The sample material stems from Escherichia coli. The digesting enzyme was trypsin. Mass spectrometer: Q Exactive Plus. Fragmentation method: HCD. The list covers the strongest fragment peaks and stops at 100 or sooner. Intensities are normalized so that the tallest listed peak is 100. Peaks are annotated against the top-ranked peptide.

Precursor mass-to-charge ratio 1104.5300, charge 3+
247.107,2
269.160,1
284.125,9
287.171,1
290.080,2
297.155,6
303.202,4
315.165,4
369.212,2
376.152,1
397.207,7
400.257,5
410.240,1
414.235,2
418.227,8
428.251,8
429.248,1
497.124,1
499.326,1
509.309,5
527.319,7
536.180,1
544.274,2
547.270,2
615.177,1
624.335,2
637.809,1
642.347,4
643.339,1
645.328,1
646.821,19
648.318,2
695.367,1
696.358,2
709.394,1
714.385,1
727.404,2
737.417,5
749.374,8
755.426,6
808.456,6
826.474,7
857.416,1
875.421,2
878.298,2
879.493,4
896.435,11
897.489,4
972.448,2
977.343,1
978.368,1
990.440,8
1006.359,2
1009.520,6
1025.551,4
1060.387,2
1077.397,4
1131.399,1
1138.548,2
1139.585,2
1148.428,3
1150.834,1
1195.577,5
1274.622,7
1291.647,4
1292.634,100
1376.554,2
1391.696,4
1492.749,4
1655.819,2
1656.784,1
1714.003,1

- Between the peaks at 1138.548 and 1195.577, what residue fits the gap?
  Here the gap is 57.029, a match for glycine (G) with its residue mass of 57.021.

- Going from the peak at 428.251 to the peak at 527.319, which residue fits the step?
  The spacing comes out at 99.068. That corresponds to valine (V), residue mass 99.068.

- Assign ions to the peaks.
  y(3) 303.202 | y(4) 418.227 | y(5) 547.270 | y(6) 648.318 | y(7) 749.374 | y(8) 896.435 | y(9) 1009.520 | y(10) 1138.548 | y(11) 1195.577 | y(12) 1292.634 | y(12) 2+ 646.821 | y(13) 1391.696 | y(13) 2+ 696.358 | y(14) 1492.749 | y(15) 1655.819 | b(4) 315.165 | b(5) 428.251 | b(6) 527.319 | b(7) 642.347 | b(8) 755.426 | b(9) 826.474 | b(10) 897.489 | b(11) 1025.551 | b(12) 1139.585 | b(17) 1656.784 | y(12)-H2O 1274.622 | y(12)-H2O 2+ 637.809 | b(4)-H2O 297.155 | b(5)-H2O 410.240 | b(6)-H2O 509.309 | b(7)-H2O 624.335 | b(8)-H2O 737.417 | b(9)-H2O 808.456 | b(10)-H2O 879.493 | a(4) 287.171 | a(5) 400.257 | a(6) 499.326 | int(PGE) 284.125 | int(C(+57.02)E) 290.080 | int(PGEI) 397.207 | int(PGEIF) 544.274

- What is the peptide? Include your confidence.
  AGSVIVDLAAQNGGNC(+57.02)EYTVPGEIFTTEN(+0.98)GVK
Reliability: 0.98

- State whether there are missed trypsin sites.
  No missed sites.

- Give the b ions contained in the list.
  b4, b5, b6, b7, b8, b9, b10, b11, b12 and b17.